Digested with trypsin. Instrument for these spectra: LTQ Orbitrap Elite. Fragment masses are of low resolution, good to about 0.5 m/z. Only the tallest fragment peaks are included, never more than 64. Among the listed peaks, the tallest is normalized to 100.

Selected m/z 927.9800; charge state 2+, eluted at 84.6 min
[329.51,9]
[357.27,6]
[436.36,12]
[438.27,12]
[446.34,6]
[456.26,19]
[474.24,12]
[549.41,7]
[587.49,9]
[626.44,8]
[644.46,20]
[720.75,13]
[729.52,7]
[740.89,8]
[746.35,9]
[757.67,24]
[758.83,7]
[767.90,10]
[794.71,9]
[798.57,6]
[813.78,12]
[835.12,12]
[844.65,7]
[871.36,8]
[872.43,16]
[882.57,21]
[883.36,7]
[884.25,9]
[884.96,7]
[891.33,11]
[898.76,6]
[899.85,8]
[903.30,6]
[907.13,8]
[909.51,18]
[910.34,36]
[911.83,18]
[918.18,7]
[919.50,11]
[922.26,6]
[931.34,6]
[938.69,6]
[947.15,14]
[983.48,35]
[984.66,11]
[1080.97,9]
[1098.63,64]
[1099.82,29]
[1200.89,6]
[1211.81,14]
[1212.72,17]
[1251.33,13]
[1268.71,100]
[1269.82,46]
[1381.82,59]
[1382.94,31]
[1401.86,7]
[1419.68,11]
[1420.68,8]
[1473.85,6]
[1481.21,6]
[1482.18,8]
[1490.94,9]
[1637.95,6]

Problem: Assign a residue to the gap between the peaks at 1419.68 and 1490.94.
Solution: That is a gap of 71.26, so it matches alanine (A) (residue mass 71.04).

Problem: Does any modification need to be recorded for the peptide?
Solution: The answer is no.

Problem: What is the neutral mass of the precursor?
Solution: Neutral mass = 2 × (m/z − 1.00728) = 1853.945 Da.

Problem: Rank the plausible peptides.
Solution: STGEVIGLDTDFALAFAK, confident

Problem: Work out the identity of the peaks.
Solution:
- 357.27: b4-18
- 436.36: y4
- 446.34: a5
- 456.26: b5-18
- 474.24: b5
- 549.41: y5
- 587.49: b6
- 626.44: b7-18
- 644.46: b7
- 729.52: a8
- 740.89: y14^2
- 757.67: b8
- 758.83: b8+i
- 844.65: a9
- 872.43: b9
- 882.57: y8
- 983.48: y9
- 984.66: y9+i
- 1098.63: y10
- 1099.82: y10+i
- 1211.81: y11
- 1268.71: y12
- 1269.82: y12+i
- 1381.82: y13
- 1382.94: y13+i
- 1401.86: b14-18
- 1419.68: b14
- 1420.68: b14+i
- 1473.85: b15-17
- 1490.94: b15
- 1637.95: b16

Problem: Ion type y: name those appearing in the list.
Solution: y4, y5, y8, y9, y10, y11, y12, y13 and y14.

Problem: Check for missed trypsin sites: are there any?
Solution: None were missed.

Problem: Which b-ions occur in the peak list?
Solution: b5, b6, b7, b8, b9, b14, b15 and b16.

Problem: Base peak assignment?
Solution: m/z 1268.71 is labelled y12, which refers to the last 12 residues (GLDTDFALAFAK), charge 1+.